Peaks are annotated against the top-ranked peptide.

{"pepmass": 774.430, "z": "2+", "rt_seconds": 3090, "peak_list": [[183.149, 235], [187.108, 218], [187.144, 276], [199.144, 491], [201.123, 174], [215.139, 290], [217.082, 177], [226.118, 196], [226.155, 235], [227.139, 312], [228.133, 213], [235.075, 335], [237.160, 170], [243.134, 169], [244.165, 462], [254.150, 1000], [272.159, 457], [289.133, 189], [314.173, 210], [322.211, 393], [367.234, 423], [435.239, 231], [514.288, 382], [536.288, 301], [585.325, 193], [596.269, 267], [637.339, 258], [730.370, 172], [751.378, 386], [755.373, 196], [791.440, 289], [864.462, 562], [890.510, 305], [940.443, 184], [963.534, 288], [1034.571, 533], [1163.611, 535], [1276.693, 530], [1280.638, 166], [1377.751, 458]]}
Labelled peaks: TL-CO internal = 187.14, TL internal = 215.14, LN internal = 228.13, LE internal = 243.13, a(2) = 244.17, b(2)-H2O = 254.15, b(2) = 272.16, C[Carbamidomethyl]K internal = 289.13, LEA internal = 314.17, b(3)-H2O = 367.23, y(3) = 435.24, b(4) = 514.29, y(4) = 536.29, b(5) = 585.33, y(5) = 637.34, y(6) = 751.38, y(7) = 864.46, y(8) = 963.53, y(9) = 1034.57, y(10) = 1163.61, y(11) = 1276.69, y(12) = 1377.75
First choice: [Carbamidomethyl]-ITLEAVLNTTC[Carbamidomethyl]KK
Probability: 0.85
Competing matches: none of these (0.15)
PTMs: carbamidomethylation on the N-terminus and carbamidomethylation on C11 | Share of listed intensity explained: 65% | Species: Homo sapiens | Residues whose order the peaks leave open: C11-K13

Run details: Protease for the digest: trypsin. Spectra were recorded on Q Exactive using HCD fragmentation.